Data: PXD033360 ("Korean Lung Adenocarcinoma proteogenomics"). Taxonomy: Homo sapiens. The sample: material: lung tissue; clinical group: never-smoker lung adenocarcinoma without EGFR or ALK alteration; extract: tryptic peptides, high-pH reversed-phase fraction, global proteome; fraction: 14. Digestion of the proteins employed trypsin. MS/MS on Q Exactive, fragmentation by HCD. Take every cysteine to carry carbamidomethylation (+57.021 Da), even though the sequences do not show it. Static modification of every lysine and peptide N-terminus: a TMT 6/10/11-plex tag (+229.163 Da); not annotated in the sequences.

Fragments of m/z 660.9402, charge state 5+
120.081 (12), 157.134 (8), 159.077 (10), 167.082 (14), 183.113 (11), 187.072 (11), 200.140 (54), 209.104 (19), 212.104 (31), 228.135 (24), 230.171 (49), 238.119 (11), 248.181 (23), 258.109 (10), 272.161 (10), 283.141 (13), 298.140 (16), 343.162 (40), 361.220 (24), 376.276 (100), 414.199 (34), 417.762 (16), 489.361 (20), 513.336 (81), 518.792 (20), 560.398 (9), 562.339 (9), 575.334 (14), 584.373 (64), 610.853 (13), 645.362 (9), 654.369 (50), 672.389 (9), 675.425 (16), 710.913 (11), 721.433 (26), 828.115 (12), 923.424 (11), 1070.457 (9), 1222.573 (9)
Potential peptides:
#1 DALTNAVAHVDDM[+15.9949]PNALSALSDLHAHK, 75%
#2 DALTNAVAHVDDMP[+15.9949]NALSALSDLHAHK, 15%
The doubt is over which residue is modified.
Source protein: Hemoglobin subunit alpha (HBA1, P69905)
Protein positions: 65-91
Precursor neutral mass: 3299.665 Da
Fragment assignments for the first candidate:
159.08 → internal SA
209.10 → internal AH
212.10 → internal PN
230.17 → cleaved tag
272.16 → internal ALS
283.14 → internal PNA
361.22 → y4(2+)
376.28 → y1
417.76 → y5(2+)
513.34 → y2
518.79 → y7(2+)
575.33 → y8(2+)
584.37 → y3
610.85 → y9(2+)
645.36 → y10-18(2+)
654.37 → y10(2+)
710.91 → y11(2+)
721.43 → y4